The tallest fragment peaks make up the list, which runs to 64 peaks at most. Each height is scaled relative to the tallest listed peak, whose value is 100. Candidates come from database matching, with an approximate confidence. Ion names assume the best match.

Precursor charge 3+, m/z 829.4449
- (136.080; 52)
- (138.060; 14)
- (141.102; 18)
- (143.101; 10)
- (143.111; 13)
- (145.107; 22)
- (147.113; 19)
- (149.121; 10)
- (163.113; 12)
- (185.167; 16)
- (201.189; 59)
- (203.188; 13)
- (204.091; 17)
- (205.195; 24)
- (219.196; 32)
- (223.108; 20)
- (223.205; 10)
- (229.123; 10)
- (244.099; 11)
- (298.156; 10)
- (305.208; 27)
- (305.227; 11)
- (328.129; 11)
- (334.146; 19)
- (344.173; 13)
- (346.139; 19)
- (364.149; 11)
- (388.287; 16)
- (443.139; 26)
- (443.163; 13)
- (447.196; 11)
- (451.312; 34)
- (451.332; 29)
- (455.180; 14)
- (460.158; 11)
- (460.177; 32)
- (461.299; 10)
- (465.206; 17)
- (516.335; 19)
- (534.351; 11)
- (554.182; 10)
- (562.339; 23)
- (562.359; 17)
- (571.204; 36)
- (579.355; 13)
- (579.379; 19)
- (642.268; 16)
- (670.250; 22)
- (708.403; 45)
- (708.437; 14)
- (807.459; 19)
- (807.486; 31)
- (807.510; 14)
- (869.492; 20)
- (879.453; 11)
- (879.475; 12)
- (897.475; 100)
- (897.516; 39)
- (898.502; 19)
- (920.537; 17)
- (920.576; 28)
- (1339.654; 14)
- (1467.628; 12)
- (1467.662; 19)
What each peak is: 346.139 = b3-H2O, 364.149 = b3, 451.312 = y1, 465.206 = b4, 562.359 = y2-NH3, 579.379 = y2, 708.403 = y13+++, 807.486 = y4, 879.475 = b5-H2O, 897.516 = b5, 920.576 = y5, 1339.654 = b9, 1467.662 = b10
Match: (+42.01)-ASYTK(+304.21)PDDDQVLVEQK(+304.21) (0.99)
Modifications: acetylation on the N-terminus, an iTRAQ 8-plex tag on K5 and an iTRAQ 8-plex tag on K16 | Calculated mass: 2485.3162 Da | Precursor error: -1.3 ppm | Intensity explained: 23% | Cleavages seen: 9 of 15 | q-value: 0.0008 | Measured neutral mass: 2485.313 Da | Residues the ladder does not order: A1-Y3, P6-D9, V13-E14

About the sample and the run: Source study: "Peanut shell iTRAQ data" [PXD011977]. Species sampled: Arachis hypogaea. Sample details: run type: fraction series; material: shell; extract: high-pH reversed-phase peptide fraction; itraq channels: mixed treatment conditions. Digestion protease: trypsin. MS instrument: TripleTOF 5600.